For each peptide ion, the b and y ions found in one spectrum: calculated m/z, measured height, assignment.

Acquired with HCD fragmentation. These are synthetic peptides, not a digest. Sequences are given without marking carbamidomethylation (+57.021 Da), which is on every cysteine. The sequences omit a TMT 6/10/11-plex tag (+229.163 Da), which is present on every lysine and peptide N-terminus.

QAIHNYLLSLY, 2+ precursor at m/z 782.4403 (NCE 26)
182.081 1 y1
295.165 5 y2
382.197 1 y3
397.230 20 b5^2
429.266 1 b2
478.761 74 b6^2
495.281 2 y4
535.303 100 b7^2
542.350 6 b3
591.845 64 b8^2
635.361 42 b9^2
679.409 7 b4
793.452 5 b5
956.515 5 b6
1069.599 5 b7
1182.683 4 b8

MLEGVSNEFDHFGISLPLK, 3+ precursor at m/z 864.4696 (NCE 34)
361.211 6 b1
376.276 23 y1
474.295 5 b2
489.360 5 y2
586.413 100 y3
603.337 9 b3
620.884 10 y9^2
660.359 8 b4
699.497 18 y4
744.853 36 b11^2
759.427 15 b5
786.529 38 y5
818.387 21 b12^2
846.459 8 b6
846.898 43 b13^2
899.613 7 y6
903.440 20 b14^2
946.956 10 b15^2
956.634 38 y7
960.502 5 b7
1003.498 4 b16^2
1089.545 12 b8
1103.703 17 y8
1236.613 7 b9
1351.640 44 b10

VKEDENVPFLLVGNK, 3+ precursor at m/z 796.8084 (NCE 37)
329.239 3 b1
343.752 1 b2^2
376.276 17 y1
408.273 3 b3^2
465.787 33 b4^2
490.319 12 y2
530.308 20 b5^2
547.340 63 y3
558.853 1 y8^2
587.329 100 b6^2
636.864 67 b7^2
646.409 43 y4
685.390 17 b8^2
686.497 2 b2
758.924 31 b9^2
759.493 24 y5
815.466 10 b10^2
872.008 3 b11^2
872.577 13 y6
930.566 6 b4
1019.645 7 y7
1030.593 1 y14^2
1059.609 3 b5
1116.698 26 y8
1173.652 24 b6
1272.720 14 b7
1516.841 1 b9
1629.925 1 b10

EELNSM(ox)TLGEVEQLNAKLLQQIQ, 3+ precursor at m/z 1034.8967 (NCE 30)
147.076 100 y1
260.160 86 y2
388.219 29 y3
488.255 14 b2
516.278 29 y4
601.339 29 b3
715.382 43 b4
802.414 43 b5
949.450 57 b6
1050.497 57 b7
1099.704 43 y7
1163.582 100 b8
1170.741 29 y8
1181.122 100 b17^2
1220.603 29 b9
1237.664 100 b18^2
1284.784 71 y9
1294.206 86 b19^2
1349.646 71 b10
1358.236 57 b20^2
1397.868 14 y10
1422.265 29 b21^2
1448.714 29 b11
1577.757 29 b12

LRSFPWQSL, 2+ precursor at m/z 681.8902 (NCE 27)
132.102 3 y1
219.134 12 y2
343.254 2 b1
347.193 6 y3
367.232 1 b4^2
415.758 3 b5^2
499.355 2 b2
508.798 9 b6^2
533.272 1 y4
572.827 100 b7^2
586.387 3 b3
616.343 52 b8^2
630.325 12 y5
733.456 12 b4
777.393 2 y6
1016.588 6 b6
1020.526 1 y8
1144.646 5 b7

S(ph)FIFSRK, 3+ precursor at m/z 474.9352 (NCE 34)
266.692 6 y2^2
310.208 20 y3^2
376.276 51 y1
383.742 100 y4^2
397.169 27 b1
440.284 32 y5^2
513.819 57 y6^2
524.265 13 b6^2
544.237 5 b2
657.321 37 b3
804.389 5 b4

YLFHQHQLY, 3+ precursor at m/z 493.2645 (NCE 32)
182.081 45 y1
295.165 10 y2
393.234 21 b1
395.726 17 b4^2
459.755 54 b5^2
506.318 52 b2
528.285 100 b6^2
560.283 2 y4
592.314 83 b7^2
648.856 6 b8^2
653.386 65 b3
790.445 53 b4
825.400 2 y6
918.503 89 b5
1055.562 5 b6

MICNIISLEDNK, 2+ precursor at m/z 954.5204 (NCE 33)
361.211 59 b1
376.276 25 y1
474.295 43 b2
490.319 100 y2
605.346 23 y3
634.325 16 b3
734.388 17 y4
748.368 28 b4
847.472 10 y5
861.452 36 b5
934.504 39 y6
974.536 28 b6
1047.588 23 y7
1061.568 8 b7
1160.672 5 y8
1174.653 3 b8
1274.715 5 y9
1303.695 4 b9
1418.722 11 b10
1434.746 8 y10
1532.765 1 b11
1547.830 4 y11